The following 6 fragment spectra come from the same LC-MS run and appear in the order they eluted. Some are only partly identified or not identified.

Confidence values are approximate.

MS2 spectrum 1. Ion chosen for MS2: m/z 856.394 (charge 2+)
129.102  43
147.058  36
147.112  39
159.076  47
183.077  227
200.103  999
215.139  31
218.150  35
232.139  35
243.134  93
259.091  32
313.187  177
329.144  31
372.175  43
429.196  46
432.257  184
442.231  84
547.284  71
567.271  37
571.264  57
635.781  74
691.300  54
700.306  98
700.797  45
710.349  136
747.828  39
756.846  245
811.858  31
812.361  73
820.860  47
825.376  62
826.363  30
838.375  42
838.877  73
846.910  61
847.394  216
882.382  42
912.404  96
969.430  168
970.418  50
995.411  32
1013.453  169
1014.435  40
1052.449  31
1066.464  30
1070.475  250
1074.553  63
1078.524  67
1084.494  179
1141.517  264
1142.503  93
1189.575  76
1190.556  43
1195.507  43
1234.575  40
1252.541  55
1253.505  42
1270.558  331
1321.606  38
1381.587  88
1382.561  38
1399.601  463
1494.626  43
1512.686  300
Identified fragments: 129.102 = y(1)-H2O; 147.112 = y(1); 183.077 = b(2)-NH3; 200.103 = b(2); 215.139 = internal IE-CO; 243.134 = internal IE; 259.091 = internal EE; 313.187 = b(3); 372.175 = internal IEE; 432.257 = y(3); 442.231 = b(4); 547.284 = y(4); 635.781 = y(10)++; 691.300 = y(11)-H2O++; 700.306 = y(11)++; 710.349 = y(5); 756.846 = y(12)++; 812.361 = y(13)-NH3++; 847.394 = precursor-H2O++; 969.430 = y(7); 1070.475 = y(8); 1141.517 = y(9); 1252.541 = y(10)-H2O; 1270.558 = y(10); 1381.587 = y(11)-H2O; 1382.561 = y(11)-NH3; 1399.601 = y(11); 1512.686 = y(12)
Suggested sequence: AQIEEATSD(+57.02)YDREK (confidence 40%) or AQIEE(+57.02)ATSDYDREK (confidence 25%)
These differ only in where the modification sits.
Observed mass: 1710.773 Da

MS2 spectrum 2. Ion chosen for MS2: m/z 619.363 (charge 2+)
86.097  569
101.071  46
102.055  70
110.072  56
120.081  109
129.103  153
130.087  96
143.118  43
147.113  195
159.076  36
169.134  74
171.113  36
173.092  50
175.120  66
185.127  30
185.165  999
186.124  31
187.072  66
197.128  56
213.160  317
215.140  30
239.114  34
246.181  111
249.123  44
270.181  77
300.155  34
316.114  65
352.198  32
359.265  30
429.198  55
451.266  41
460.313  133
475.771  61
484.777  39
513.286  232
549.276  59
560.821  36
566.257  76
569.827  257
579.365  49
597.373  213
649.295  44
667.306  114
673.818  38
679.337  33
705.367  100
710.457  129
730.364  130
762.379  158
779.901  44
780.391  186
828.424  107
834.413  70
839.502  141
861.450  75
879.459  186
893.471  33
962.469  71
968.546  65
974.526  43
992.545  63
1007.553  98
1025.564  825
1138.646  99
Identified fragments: none
Suggested sequence: no reliable match
Observed mass: 1236.711 Da

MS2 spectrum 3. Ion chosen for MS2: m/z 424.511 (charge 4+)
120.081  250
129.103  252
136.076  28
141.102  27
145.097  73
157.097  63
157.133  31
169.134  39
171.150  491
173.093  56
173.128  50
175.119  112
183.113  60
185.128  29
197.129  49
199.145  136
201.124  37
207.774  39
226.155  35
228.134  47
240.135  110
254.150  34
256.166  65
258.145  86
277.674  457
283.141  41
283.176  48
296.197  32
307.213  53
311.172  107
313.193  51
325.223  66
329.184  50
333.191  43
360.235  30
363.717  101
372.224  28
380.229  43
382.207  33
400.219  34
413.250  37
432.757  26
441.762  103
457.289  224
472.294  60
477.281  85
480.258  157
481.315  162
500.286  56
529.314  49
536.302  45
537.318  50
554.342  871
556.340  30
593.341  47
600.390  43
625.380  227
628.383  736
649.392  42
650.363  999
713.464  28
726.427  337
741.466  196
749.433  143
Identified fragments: 120.081 = imm F; 129.103 = internal VG-CO; 145.097 = internal TA-CO; 157.097 = internal VG; 157.133 = internal IA-CO; 169.134 = internal PV-CO; 171.150 = internal VV-CO; 173.093 = internal TA; 173.128 = internal VT-CO; 175.119 = y(1); 183.113 = internal VT-H2O; 185.128 = internal IA; 197.129 = internal PV; 199.145 = internal VV; 201.124 = internal VT; 226.155 = b(2); 228.134 = internal AGV; 240.135 = internal GVT-H2O; 256.166 = internal VVG; 258.145 = internal GVT; 277.674 = y(5)++; 283.176 = internal PGK; 296.197 = internal PVV; 307.213 = b(3)-H2O; 313.193 = y(6)++; 325.223 = b(3); 329.184 = internal AGVT; 360.235 = y(3); 363.717 = y(7)++; 380.229 = internal PPGK; 413.250 = y(8)++; 432.757 = y(9)-H2O++; 441.762 = y(9)++; 457.289 = y(4); 477.281 = y(10)++; 481.315 = b(5); 500.286 = internal PVVGF; 537.318 = y(5)-NH3; 554.342 = y(5); 600.390 = a(6); 625.380 = y(6); 628.383 = b(6); 726.427 = y(7); 741.466 = b(7)
Suggested sequence: KPVVGFIAGVTAPPGKR with an M+1 precursor (confidence 99%)
Modified residues: none
Matched intensity: 75%
Observed mass: 1694.015 Da (M+1 peak)

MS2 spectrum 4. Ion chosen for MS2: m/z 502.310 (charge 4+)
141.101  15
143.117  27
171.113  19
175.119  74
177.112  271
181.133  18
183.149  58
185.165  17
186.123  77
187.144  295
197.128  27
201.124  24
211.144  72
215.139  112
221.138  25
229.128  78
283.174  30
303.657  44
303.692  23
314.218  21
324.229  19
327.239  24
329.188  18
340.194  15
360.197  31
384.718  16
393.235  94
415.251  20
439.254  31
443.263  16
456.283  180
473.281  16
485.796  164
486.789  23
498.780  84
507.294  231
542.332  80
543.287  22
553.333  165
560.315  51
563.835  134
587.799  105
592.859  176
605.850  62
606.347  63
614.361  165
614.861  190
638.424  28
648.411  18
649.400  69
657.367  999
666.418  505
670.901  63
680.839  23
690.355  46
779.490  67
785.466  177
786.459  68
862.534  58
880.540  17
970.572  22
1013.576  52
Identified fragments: 143.117 = internal LG-CO; 171.113 = internal LG; 175.119 = y(1); 187.144 = internal IT-CO; 197.128 = internal IT-H2O; 201.124 = internal SL; 211.144 = b(2)-NH3; 215.139 = internal IT; 229.128 = internal GK(+43.01); 324.229 = internal PLI; 327.239 = b(3); 329.188 = y(6)++; 360.197 = y(3); 384.718 = y(7)-NH3++; 393.235 = y(7)++; 439.254 = b(4)-NH3; 443.263 = internal TLGK(+43.01); 456.283 = b(4); 473.281 = y(4); 498.780 = y(9)-NH3++; 507.294 = y(9)++; 543.287 = y(5)-NH3; 553.333 = b(5); 560.315 = y(5); 563.835 = y(10)++; 605.850 = y(11)-NH3++; 606.347 = y(11)-NH3++ iso1; 614.361 = y(11)++; 614.861 = y(11)++ iso1; 638.424 = a(6); 648.411 = b(6)-H2O; 649.400 = b(6)-NH3; 657.367 = y(6); 666.418 = b(6); 670.901 = y(12)++; 779.490 = b(7); 785.466 = y(7); 862.534 = b(8)-H2O; 880.540 = b(8); 1013.576 = y(9)
Suggested sequence: KVVEPLITLGK(+43.01)KPSLANR (confidence 85%)
Modified residues: carbamylation on K11
Matched intensity: 77%
Observed mass: 2005.211 Da

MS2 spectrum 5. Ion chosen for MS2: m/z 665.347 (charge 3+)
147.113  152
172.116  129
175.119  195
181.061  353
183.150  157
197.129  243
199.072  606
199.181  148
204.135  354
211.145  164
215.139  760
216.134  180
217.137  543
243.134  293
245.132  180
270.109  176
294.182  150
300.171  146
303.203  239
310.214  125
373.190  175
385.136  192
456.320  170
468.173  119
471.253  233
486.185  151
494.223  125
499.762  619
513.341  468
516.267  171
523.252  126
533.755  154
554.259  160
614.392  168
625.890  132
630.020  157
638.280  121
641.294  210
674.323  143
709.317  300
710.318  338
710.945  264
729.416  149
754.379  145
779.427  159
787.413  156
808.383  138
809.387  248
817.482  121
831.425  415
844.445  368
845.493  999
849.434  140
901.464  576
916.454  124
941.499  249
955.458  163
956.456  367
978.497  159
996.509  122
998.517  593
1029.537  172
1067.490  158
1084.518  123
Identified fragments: none
Suggested sequence: unidentified
Observed mass: 1993.019 Da

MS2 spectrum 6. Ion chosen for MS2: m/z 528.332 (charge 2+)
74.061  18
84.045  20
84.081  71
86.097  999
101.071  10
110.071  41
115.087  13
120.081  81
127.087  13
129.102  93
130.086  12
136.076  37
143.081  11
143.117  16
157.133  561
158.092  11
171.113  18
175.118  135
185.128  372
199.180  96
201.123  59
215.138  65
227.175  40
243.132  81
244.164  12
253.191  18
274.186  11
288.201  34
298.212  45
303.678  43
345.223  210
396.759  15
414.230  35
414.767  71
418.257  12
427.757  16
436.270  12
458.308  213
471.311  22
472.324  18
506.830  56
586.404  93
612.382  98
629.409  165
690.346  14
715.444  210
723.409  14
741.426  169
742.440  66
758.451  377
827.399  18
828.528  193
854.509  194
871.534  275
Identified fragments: 84.045 = imm E-H2O; 86.097 = imm L/I; 143.117 = internal LG-CO; 157.133 = a(2); 158.092 = y(1)-NH3; 171.113 = internal LG; 175.118 = y(1); 185.128 = b(2); 199.180 = internal LI-CO; 215.138 = internal IE-CO; 227.175 = internal LI; 243.132 = internal IE; 288.201 = y(2); 298.212 = b(3); 345.223 = y(3); 427.757 = y(7)-NH3++; 436.270 = y(7)++; 458.308 = y(4); 612.382 = y(5)-NH3; 629.409 = y(5); 741.426 = y(6)-NH3; 758.451 = y(6); 854.509 = y(7)-NH3; 871.534 = y(7)
Suggested sequence: ALIEK(+43.01)LGLR (confidence 90%)
Modified residues: carbamylation on K5
Matched intensity: 75%
From protein: Small ribosomal subunit protein uS15 (rpsO, A0A095G4H4)
Observed mass: 1054.649 Da

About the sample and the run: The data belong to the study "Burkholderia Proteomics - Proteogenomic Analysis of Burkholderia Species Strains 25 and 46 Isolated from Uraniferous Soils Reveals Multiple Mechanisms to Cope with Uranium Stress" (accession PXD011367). Origin (species): Burkholderia sp. H5.7(2011). The sample: strain: SRS-46; genome: SAMN08567954; material: cells; treatment: untreated (no uranium); dose: 0 µM uranium; time: 1 day; medium: 4 M medium with 0.04% yeast extract. Digestion protease: trypsin. Run on Q Exactive.